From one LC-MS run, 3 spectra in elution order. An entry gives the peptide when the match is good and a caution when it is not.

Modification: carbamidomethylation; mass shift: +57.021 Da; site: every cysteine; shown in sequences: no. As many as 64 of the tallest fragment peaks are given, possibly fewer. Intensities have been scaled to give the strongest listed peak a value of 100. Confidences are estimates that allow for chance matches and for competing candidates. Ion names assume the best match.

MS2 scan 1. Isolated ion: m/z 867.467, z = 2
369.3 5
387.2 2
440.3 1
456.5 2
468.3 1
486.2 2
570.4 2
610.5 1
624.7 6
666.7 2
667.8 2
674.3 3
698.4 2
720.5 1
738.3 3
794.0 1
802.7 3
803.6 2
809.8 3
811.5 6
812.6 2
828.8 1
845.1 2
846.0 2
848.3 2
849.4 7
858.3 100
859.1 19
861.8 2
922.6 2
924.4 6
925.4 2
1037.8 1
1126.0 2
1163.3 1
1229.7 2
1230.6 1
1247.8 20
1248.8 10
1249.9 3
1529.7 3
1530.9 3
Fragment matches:
b3-H2O 369.3
y11^2 624.7
y12^2 674.3
y6 698.4
y13^2 738.3
y14^2 802.7
y7 811.5
y7+i 812.6
p-H2O^2 858.3
b8 922.6
y8 924.4
y8+i 925.4
y11 1247.8
y11+i 1248.8
b13 1529.7
b13+i 1530.9
Suggested sequence: EEQVPLIIIQHNDGK selected as M+1 (prob. 99%)
Calculated mass: 1731.9155 Da

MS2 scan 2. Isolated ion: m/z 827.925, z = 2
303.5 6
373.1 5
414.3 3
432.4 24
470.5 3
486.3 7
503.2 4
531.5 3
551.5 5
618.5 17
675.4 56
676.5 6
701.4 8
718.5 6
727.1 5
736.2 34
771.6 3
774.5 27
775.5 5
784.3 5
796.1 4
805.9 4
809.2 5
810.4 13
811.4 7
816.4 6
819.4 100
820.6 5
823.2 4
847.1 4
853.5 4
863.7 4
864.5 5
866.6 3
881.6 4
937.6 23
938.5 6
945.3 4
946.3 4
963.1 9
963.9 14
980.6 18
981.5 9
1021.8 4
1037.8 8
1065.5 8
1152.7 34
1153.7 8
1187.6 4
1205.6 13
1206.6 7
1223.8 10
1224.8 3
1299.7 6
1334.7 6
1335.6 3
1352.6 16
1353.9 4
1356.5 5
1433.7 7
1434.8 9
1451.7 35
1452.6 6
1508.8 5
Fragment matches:
y3 303.5
y4-H2O 414.3
y4 432.4
b5-NH3 486.3
b5 503.2
y5 531.5
y6 618.5
y7 675.4
y7+i 676.5
b7-NH3 701.4
b7 718.5
y14^2 736.2
y15^2 771.6
y8 774.5
y8+i 775.5
p-H2O^2 819.4
a8 853.5
b8-NH3 864.5
b8 881.6
y9 937.6
y9+i 938.5
b9 980.6
b9+i 981.5
b10 1037.8
y10 1065.5
y11 1152.7
y11+i 1153.7
b12-H2O 1205.6
b12 1223.8
b12+i 1224.8
y12 1299.7
b13-H2O 1334.7
b13 1352.6
b14-H2O 1433.7
b14-NH3 1434.8
b14 1451.7
b14+i 1452.6
b15 1508.8
Suggested sequence: IANGFSQYVGSVEVGK (prob. 99%)
Calculated mass: 1653.8362 Da

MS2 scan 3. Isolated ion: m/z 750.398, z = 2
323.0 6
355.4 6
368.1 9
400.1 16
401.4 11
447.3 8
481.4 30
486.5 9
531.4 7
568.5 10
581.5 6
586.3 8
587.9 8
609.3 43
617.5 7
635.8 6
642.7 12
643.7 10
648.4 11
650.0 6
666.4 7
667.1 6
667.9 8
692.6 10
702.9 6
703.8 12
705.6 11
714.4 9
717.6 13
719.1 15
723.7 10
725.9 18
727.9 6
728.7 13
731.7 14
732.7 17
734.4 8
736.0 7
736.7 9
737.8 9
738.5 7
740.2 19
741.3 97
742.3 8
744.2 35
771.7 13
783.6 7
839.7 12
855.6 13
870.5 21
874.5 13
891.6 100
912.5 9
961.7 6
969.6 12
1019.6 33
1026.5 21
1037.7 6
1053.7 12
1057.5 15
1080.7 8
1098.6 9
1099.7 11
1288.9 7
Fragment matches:
b3 368.1
y4 447.3
b4 481.4
a5 581.5
b5 609.3
p-H2O^2 741.3
y8-NH3 874.5
y8 891.6
y9 1019.6
b9 1053.7
Suggested sequence: GYFIQPTVFSNVK (prob. 45%); else GFYIQPTVFSNVK (prob. 10%)
More than one peptide fits the precursor and some of the fragments.

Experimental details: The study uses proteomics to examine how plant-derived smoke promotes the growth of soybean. Sample details: organism: Glycine max (soybean). The proteins underwent trypsin digestion. The data come from LTQ Orbitrap. Expect fragment mass errors of up to 0.5 m/z.